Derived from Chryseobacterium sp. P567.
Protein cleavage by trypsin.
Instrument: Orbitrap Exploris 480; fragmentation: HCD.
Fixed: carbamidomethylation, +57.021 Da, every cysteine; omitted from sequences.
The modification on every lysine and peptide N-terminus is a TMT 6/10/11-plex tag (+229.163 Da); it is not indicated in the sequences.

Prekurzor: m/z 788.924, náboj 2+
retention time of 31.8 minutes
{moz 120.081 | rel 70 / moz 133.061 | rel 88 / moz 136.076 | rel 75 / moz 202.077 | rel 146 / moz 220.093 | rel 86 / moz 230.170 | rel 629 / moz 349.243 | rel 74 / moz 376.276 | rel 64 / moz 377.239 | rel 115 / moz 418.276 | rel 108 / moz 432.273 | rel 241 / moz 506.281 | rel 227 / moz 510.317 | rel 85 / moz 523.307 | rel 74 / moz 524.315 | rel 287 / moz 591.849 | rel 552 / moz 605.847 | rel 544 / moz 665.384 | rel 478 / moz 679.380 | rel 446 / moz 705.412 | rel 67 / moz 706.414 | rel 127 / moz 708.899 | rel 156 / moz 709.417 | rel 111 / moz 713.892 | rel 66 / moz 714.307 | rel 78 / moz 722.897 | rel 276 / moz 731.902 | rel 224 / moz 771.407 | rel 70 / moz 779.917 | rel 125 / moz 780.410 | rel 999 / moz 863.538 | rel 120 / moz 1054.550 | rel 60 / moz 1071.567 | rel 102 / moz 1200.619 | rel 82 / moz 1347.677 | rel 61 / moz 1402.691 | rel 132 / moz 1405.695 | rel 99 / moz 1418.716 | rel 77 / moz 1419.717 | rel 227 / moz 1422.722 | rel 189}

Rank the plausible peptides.
- FEKPSYFSN (confident)

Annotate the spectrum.
133.061 → y1
220.093 → y2
714.307 → y6
1071.567 → y7
1200.619 → y8
377.239 → b1
506.281 → b2
863.538 → b3
524.315 → b5^2+
605.847 → b6^2+
679.380 → b7^2+
722.897 → b8^2+
1054.550 → y7-NH3
713.892 → b8-H2O^2+
349.243 → a1
779.917 → parent-H2O^2+
780.410 → parent-NH3^2+
705.412 → int(KPSY)
120.081 → imm F
136.076 → imm Y
230.170 → whole tag

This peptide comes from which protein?
VWA domain-containing protein (EU348_11680, A0A411DND8, Chryseobacterium indologenes), residues 365 to 373; number of other genes with the same peptide: 1.

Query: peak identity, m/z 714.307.
m/z 714.307 represents y6, namely the last 6 residues (PSYFSN), charge 1+.

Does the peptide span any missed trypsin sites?
Missed cleavages: none.

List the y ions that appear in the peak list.
y1, y2, y6, y7 and y8.